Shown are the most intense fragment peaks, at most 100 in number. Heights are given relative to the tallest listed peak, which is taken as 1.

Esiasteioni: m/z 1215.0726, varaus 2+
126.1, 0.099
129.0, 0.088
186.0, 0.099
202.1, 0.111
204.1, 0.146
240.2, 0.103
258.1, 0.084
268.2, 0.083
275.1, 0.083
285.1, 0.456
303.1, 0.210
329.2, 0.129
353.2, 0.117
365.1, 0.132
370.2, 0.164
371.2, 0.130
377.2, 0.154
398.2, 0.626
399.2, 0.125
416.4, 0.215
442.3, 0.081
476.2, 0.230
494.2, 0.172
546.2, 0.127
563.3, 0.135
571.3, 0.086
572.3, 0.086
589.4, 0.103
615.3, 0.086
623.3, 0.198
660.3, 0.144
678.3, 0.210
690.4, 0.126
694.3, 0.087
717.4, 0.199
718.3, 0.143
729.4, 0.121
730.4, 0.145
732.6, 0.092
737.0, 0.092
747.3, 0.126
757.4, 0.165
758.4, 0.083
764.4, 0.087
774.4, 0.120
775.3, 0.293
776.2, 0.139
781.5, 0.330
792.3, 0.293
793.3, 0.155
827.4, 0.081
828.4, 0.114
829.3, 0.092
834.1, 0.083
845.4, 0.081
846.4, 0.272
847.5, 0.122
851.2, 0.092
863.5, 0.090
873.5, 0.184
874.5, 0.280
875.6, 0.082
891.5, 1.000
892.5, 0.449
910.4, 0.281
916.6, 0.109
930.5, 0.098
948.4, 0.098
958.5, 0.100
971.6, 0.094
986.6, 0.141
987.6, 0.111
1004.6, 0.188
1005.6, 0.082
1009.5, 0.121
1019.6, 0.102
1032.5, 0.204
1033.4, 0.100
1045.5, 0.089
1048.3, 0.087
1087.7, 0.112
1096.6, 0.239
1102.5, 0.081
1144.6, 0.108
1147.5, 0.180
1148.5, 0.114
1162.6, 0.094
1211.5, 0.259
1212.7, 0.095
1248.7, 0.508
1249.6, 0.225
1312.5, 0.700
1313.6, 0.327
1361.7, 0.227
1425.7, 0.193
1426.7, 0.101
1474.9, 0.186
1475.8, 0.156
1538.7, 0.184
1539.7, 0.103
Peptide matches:
#1 (cam)-SGTIFDNVLITDSVESAEEM(ox)AK: 0.70
Peak assignments:
- 202.1: b2
- 275.1: a3
- 285.1: b3-H2O
- 303.1: b3
- 365.1: y3
- 398.2: b4-H2O
- 399.2: b4-H2O M+1
- 416.4: b4
- 494.2: y4
- 563.3: b5
- 623.3: y5
- 660.3: b6-H2O
- 678.3: b6
- 694.3: y6
- 764.4: a7 or y7-NH3
- 774.4: b7-H2O
- 775.3: b7-NH3
- 776.2: b7-NH3 M+1
- 781.5: y7
- 792.3: b7
- 793.3: b7 M+1
- 863.5: a8
- 873.5: b8-H2O
- 874.5: b8-NH3
- 875.6: b8-NH3 M+1
- 891.5: b8
- 892.5: b8 M+1
- 910.4: y8
- 1004.6: b9
- 1005.6: b9 M+1
- 1009.5: y9
- 1096.6: y10
- 1211.5: y11
- 1212.7: y11 M+1
- 1312.5: y12
- 1313.6: y12 M+1
- 1425.7: y13
- 1426.7: y13 M+1
- 1538.7: y14
- 1539.7: y14 M+1

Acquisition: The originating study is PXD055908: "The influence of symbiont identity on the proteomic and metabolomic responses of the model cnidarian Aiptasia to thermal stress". The analysed material came from Exaiptasia diaphana. The sample: material: host tissue fraction (symbionts removed). The enzyme used for digestion was trypsin. Spectra were recorded on Orbitrap Fusion Lumos using HCD fragmentation. The fragment scans are low resolution (about ±0.5 m/z).